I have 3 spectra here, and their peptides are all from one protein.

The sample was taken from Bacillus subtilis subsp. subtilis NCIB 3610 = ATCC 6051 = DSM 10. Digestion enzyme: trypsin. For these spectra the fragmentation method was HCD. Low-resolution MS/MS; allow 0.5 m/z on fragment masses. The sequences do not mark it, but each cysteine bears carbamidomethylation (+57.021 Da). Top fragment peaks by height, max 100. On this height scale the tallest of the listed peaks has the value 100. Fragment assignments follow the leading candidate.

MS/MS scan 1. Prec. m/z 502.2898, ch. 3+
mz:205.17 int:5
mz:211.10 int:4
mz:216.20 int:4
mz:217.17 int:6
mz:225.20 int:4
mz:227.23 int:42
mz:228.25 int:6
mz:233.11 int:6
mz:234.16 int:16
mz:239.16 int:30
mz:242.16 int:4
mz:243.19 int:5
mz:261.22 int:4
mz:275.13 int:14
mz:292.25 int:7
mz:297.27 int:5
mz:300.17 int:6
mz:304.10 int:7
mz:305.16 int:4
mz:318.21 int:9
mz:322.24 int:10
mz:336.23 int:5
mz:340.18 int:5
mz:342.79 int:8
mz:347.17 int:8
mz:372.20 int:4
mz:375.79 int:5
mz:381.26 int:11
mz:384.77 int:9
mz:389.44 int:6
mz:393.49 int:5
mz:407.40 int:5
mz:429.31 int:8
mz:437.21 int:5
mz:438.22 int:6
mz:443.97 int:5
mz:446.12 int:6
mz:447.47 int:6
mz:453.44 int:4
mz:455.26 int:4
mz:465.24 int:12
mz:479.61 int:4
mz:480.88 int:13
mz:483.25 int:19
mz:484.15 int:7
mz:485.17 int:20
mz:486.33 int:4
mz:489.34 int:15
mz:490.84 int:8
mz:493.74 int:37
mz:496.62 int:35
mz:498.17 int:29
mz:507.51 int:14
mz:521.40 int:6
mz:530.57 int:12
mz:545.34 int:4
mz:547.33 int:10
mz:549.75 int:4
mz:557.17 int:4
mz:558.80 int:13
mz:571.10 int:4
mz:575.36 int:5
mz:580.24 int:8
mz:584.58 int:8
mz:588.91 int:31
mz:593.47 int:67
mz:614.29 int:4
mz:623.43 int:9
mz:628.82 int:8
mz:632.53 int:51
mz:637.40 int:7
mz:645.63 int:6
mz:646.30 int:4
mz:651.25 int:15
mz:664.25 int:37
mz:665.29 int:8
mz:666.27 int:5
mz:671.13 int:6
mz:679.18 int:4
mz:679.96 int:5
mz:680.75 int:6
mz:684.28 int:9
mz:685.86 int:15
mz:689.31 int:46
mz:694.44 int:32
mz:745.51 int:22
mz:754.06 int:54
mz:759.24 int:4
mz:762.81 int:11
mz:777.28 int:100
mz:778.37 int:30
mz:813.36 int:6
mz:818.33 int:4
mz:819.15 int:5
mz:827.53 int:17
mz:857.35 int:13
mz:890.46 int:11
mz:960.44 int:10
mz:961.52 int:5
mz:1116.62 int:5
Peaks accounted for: 225.20 [b2-NH3]; 234.16 [y2]; 242.16 [b2]; 342.79 [y6²⁺]; 407.40 [y7²⁺]; 480.88 [y8²⁺]; 496.62 [prec-H2O³⁺]; 530.57 [y9²⁺ or b9²⁺]; 545.34 [b5]; 547.33 [y5]; 558.80 [y10²⁺]; 623.43 [y11-H2O²⁺]; 632.53 [y11²⁺]; 684.28 [y6]; 689.31 [y12²⁺]; 813.36 [y7]; 960.44 [y8]; 961.52 [y8 iso1]; 1116.62 [y10]
Suggested sequence: KIFGVFEHTVLSK
Probability correct: 0.99

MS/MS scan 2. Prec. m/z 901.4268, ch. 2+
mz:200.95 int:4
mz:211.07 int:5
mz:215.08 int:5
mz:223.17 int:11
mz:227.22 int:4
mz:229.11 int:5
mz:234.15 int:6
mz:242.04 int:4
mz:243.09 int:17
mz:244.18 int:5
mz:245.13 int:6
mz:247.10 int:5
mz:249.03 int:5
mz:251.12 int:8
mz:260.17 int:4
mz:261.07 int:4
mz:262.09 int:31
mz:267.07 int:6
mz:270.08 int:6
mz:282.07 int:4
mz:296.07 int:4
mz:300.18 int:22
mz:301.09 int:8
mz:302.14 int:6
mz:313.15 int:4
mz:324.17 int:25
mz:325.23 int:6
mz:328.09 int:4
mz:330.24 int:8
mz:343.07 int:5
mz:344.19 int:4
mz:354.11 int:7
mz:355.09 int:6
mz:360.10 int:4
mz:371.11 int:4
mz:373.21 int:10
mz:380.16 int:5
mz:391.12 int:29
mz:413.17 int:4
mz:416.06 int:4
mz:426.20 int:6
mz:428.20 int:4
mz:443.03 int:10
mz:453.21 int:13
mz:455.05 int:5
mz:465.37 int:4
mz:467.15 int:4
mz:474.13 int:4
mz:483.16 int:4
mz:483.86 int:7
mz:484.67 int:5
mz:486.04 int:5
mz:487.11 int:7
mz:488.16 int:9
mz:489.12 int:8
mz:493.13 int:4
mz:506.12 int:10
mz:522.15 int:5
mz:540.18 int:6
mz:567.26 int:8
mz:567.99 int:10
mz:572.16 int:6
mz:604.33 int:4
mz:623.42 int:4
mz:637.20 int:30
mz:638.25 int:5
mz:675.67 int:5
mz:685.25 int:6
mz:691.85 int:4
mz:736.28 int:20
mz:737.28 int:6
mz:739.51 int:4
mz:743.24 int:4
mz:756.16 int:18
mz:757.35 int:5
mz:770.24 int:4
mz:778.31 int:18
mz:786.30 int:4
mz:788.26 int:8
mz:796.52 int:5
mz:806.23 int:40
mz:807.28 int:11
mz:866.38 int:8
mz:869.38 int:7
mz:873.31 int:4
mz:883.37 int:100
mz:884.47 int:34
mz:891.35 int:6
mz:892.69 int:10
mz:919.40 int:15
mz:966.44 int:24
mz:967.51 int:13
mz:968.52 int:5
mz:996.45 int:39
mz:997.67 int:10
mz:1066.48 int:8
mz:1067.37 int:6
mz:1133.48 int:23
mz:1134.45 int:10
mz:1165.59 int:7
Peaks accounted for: 211.07 [b2]; 245.13 [y2-NH3]; 262.09 [y2]; 296.07 [a3]; 324.17 [b3]; 373.21 [y3-H2O]; 391.12 [y3]; 453.21 [b4]; 488.16 [y4-H2O]; 506.12 [y4]; 522.15 [b5-H2O]; 540.18 [b5]; 567.26 [y9²⁺]; 637.20 [y5]; 638.25 [y5 iso1]; 736.28 [y6]; 737.28 [y6 iso1]; 778.31 [a7]; 788.26 [b7-H2O]; 806.23 [b7]; 807.28 [b7 iso1]; 866.38 [y7-NH3]; 883.37 [y7]; 884.47 [y7 iso1]; 892.69 [prec-H2O²⁺]; 919.40 [b8]; 996.45 [y8]; 1066.48 [b9]; 1067.37 [b9 iso1]; 1133.48 [y9]; 1134.45 [y9 iso1]; 1165.59 [b10]
Suggested sequence: (pyro)-QVLESEHIFVMDESR
Probability correct: 0.99

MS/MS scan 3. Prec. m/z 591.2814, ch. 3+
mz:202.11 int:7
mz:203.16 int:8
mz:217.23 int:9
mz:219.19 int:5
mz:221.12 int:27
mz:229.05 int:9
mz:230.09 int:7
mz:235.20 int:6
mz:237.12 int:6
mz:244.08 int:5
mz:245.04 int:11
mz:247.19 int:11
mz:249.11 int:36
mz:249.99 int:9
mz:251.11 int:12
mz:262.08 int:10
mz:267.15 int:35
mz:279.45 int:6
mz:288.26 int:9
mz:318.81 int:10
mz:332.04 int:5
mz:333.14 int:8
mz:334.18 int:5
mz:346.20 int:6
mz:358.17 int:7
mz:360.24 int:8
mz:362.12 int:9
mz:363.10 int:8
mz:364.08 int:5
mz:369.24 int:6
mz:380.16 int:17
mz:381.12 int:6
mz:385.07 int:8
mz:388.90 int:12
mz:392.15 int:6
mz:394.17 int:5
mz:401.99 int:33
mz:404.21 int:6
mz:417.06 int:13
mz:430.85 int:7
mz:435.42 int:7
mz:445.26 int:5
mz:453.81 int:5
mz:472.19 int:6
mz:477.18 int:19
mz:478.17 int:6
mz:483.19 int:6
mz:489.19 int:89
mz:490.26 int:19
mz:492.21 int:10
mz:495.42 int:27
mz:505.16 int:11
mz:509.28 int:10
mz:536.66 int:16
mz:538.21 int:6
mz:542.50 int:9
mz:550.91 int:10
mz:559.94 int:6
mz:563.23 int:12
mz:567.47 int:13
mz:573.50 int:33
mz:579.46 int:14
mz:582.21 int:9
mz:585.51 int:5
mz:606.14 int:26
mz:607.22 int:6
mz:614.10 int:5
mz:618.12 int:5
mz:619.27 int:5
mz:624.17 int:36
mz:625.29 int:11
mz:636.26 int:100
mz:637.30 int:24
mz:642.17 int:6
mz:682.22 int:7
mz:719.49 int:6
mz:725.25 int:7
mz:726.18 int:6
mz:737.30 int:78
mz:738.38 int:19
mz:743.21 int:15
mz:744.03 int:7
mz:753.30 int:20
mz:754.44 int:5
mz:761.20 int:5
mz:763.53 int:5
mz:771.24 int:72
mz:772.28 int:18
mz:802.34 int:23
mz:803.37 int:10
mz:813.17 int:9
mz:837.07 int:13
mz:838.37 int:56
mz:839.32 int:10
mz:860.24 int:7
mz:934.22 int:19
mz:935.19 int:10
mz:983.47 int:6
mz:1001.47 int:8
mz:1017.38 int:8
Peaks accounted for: 245.04 [y4²⁺]; 249.11 [b2-H2O]; 267.15 [b2]; 288.26 [y2]; 318.81 [y5²⁺]; 362.12 [b3-H2O]; 380.16 [b3]; 381.12 [b3 iso1]; 401.99 [y3]; 472.19 [y4-NH3]; 477.18 [b4-H2O]; 478.17 [b4-H2O iso1]; 489.19 [y4]; 490.26 [y4 iso1]; 509.28 [b8-H2O²⁺]; 606.14 [b5-H2O]; 607.22 [b5-H2O iso1]; 624.17 [b5]; 625.29 [b5 iso1]; 636.26 [y5]; 637.30 [y5 iso1]; 642.17 [b10²⁺]; 737.30 [y6]; 738.38 [y6 iso1]; 743.21 [a6 or b12²⁺]; 753.30 [y12²⁺ or b6-H2O]; 771.24 [b6]; 772.28 [b6 iso1]; 838.37 [y7]; 839.32 [y7 iso1]; 934.22 [b7]; 935.19 [b7 iso1]; 1001.47 [y8]; 1017.38 [b8-H2O]
Suggested sequence: EHLDEFYTTFSNIR
Probability correct: 0.99

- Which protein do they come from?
  Homoserine O-acetyltransferase (metAA, P54167).

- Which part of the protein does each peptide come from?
  QVLESEHIFVMDESR (13-27), EHLDEFYTTFSNIR (83-96), KIFGVFEHTVLSK (163-175).

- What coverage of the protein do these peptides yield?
  Coverage by residue: 42 of 301 (14%).